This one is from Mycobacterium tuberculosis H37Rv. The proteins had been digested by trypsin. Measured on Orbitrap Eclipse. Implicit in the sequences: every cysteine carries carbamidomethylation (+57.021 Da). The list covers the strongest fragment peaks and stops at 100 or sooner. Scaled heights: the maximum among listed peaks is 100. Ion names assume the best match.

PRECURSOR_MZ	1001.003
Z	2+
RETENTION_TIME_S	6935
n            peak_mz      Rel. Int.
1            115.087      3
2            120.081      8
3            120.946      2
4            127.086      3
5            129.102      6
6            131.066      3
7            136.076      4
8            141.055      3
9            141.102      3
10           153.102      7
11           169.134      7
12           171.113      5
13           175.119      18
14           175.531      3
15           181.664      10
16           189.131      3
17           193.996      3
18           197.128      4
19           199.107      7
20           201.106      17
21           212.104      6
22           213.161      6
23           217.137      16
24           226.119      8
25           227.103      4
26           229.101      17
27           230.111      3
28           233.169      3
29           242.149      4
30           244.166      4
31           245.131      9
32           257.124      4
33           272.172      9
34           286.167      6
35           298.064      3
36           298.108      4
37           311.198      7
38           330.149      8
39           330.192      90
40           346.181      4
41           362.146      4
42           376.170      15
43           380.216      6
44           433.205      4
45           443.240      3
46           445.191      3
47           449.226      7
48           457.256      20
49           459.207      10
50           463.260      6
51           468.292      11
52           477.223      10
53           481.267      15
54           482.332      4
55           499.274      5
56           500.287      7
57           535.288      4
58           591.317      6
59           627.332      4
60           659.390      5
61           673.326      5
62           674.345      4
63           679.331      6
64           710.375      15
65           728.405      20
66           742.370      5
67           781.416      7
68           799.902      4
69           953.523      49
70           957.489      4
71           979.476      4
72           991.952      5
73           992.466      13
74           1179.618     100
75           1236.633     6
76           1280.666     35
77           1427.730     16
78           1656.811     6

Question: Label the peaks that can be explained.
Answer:
120.08,imm(F)
136.08,imm(Y)
175.12,y1
217.14,a2
245.13,b2
272.17,y2
330.15,internal MTP
346.18,b3
376.17,internal PMF
443.24,b4
468.29,y4
728.41,y6
953.52,y8
1179.62,y10
1280.67,y11
1427.73,y12

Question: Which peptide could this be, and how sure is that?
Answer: IMTPMFTPEPQPYPVPR
Est. probability: 0.99

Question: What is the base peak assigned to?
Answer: m/z 1179.618 represents y10, namely the last 10 residues (PEPQPYPVPR), charge 1+.

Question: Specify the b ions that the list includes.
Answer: b2, b3 and b4.

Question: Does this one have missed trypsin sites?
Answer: None.